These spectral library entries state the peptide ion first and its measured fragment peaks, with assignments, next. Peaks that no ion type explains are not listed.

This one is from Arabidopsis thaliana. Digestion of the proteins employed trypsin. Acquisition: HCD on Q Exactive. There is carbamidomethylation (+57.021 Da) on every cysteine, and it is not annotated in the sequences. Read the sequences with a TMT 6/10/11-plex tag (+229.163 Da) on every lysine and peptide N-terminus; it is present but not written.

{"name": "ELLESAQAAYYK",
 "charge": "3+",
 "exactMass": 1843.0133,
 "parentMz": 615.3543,
 "mz_array": [136.078,230.174,376.282,377.291,472.302,539.351,585.390,702.416,714.434,773.453,783.457,801.469,844.510,872.494],
 "intensity_array": [91.60,100.00,83.09,12.76,11.03,42.94,14.70,25.68,19.16,25.12,19.85,23.51,17.00,18.66],
 "ann": ["immonium Y","tag ion","y1","y1 iso1","b2","y2","b3","y3","b4","y4","b5-18","b5","a6","b6"]}
Confidence: confident

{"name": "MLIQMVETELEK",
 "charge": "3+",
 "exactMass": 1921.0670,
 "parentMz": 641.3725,
 "mz_array": [230.173,376.280,474.297,487.314,505.325,587.383,588.377,618.409,715.447,747.444,846.488,848.494,945.556],
 "intensity_array": [74.53,93.44,36.66,13.93,61.64,53.41,16.63,47.57,100.00,16.43,61.73,45.26,13.83],
 "ann": ["tag ion","y1","b2","y2-18","y2","b3","b3 iso1","y3","b4","y4","b5","y5","b6"]}
Confidence: confident

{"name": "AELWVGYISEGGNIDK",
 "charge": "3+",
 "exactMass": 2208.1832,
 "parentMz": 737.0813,
 "mz_array": [136.078,159.095,201.127,217.086,229.096,230.174,376.282,430.259,491.312,543.344,604.400,701.432,718.445,729.422,730.438,775.463,815.470,828.495,832.484,885.517,961.536,1020.594,1048.574,1161.647],
 "intensity_array": [100.00,10.28,5.34,6.25,5.27,71.04,70.46,13.57,65.38,32.62,23.44,13.02,9.78,63.53,15.22,19.34,5.36,36.87,35.67,92.24,9.76,11.71,57.37,5.84],
 "ann": ["immonium Y","immonium W","int(IS)","int(SE)","int(GGN)","tag ion","y1","b2","y2","b3","y3","y4-17","y4","b4","b4 iso1","y5","y6-17","b5","y6","b6","y7","a7","b7","b8"]}
Confidence: confident

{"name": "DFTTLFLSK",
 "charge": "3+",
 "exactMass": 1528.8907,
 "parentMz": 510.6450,
 "mz_array": [120.082,230.174,345.204,376.281,463.314,492.274,575.307,576.403,577.398,593.323,666.368,676.359,694.365,695.378,723.469,789.450,807.458],
 "intensity_array": [100.00,20.69,13.16,31.54,74.32,10.89,8.51,26.95,7.60,14.97,9.94,19.42,39.31,10.10,10.18,9.52,18.07],
 "ann": ["immonium F","tag ion","b1","y1","y2","b2","b3-18","y3","y3 iso1","b3","a4","b4-18","b4","b4 iso1","y4","b5-18","b5"]}
Confidence: confident